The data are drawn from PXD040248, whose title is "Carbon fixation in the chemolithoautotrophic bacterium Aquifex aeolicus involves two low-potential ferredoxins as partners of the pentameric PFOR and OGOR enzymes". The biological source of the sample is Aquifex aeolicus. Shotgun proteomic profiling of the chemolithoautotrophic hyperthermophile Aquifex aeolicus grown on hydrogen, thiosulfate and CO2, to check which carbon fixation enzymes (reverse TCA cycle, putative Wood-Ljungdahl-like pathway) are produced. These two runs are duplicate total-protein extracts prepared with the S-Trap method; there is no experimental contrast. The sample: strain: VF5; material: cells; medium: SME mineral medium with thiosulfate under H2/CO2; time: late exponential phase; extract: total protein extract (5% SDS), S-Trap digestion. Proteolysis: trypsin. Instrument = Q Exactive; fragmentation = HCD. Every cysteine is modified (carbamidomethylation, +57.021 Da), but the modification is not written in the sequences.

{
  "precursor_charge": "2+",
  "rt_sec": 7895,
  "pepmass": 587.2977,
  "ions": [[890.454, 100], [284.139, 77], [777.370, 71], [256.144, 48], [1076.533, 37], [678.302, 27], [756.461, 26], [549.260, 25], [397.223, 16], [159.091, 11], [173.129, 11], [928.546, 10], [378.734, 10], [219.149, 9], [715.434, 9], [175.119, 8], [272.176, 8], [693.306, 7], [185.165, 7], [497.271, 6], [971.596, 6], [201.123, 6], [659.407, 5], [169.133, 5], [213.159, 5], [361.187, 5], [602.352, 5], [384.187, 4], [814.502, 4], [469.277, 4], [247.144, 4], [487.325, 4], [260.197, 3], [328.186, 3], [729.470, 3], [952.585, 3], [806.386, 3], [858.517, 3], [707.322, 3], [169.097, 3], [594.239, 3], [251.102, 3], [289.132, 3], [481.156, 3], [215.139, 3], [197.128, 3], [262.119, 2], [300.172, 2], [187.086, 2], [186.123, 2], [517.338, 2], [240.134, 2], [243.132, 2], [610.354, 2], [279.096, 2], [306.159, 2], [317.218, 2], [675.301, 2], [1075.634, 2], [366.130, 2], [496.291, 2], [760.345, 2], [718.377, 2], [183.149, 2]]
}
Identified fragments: 175.119 [y1], 306.159 [y2], 549.260 [y4], 678.302 [y5], 777.370 [y6], 890.454 [y7], 1076.533 [y8], 284.139 [b2], 397.223 [b3], 496.291 [b4], 289.132 [y2-NH3], 760.345 [y6-NH3], 256.144 [a2], 185.165 [internal IV-CO], 213.159 [internal IV], 272.176 [internal WI-CO], 300.172 [internal WI], 159.091 [W immonium]
Proposed peptide: PWIVEGWMR, probability 0.99
Mods: none | Theoretical neutral mass: 1172.5801 Da | Precursor error: +0.6 ppm | Intensity explained: 68% | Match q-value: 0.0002 | Measured neutral mass: 1172.581 Da | Order taken from the database: G6-W7